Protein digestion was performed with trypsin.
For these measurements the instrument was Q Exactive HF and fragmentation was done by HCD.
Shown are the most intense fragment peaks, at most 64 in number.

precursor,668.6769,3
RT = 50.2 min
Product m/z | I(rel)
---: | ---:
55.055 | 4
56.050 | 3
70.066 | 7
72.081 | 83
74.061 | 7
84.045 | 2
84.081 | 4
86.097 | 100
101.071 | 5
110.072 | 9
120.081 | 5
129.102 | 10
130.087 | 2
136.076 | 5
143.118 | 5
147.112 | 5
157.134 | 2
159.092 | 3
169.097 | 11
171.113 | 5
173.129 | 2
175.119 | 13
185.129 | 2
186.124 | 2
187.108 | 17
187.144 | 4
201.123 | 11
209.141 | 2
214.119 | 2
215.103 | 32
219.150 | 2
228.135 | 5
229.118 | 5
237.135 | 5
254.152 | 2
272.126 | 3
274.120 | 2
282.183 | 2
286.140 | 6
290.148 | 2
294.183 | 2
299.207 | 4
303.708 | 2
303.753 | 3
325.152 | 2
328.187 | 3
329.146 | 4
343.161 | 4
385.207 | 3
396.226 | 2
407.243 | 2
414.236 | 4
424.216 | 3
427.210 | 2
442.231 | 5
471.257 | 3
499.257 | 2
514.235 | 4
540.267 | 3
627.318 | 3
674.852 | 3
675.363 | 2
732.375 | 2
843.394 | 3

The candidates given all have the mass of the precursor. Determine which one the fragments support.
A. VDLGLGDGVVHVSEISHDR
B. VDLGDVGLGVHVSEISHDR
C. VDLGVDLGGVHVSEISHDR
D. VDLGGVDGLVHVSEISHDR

It is D, VDLGGVDGLVHVSEISHDR. In terms of matched b and y ions, the counts are 10 for A, 11 for B, 10 for C and 13 for D.

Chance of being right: 0.99
Peaks accounted for:
- L/I immonium, 86.10
- V immonium, 72.08
- b2, 215.10
- a2, 187.11
- y1, 175.12
- internal-IS, 201.12
- H immonium, 110.07
- internal-DLG, 286.14
- internal-LG, 171.11
- b5, 442.23
- internal-LG-CO, 143.12
- internal-LGG, 228.14
- internal-VH, 237.14
- internal-DL, 229.12
- internal-GGVD, 329.15
- internal-DLGG, 343.16
- y4, 514.24
- a5, 414.24
- y9^2+, 540.27
- y12^2+, 674.85
- y7, 843.39
- y5, 627.32
- b3, 328.19
- b4, 385.21
- internal-GVD, 272.13
- b5-H2O, 424.22
- internal-VH-CO, 209.14
- y2, 290.15
- y3, 427.21
- y13^2+, 732.38
- internal-GGV, 214.12
- E-H2O immonium, 84.05
- internal-IS-CO, 173.13
- internal-GLVH, 407.24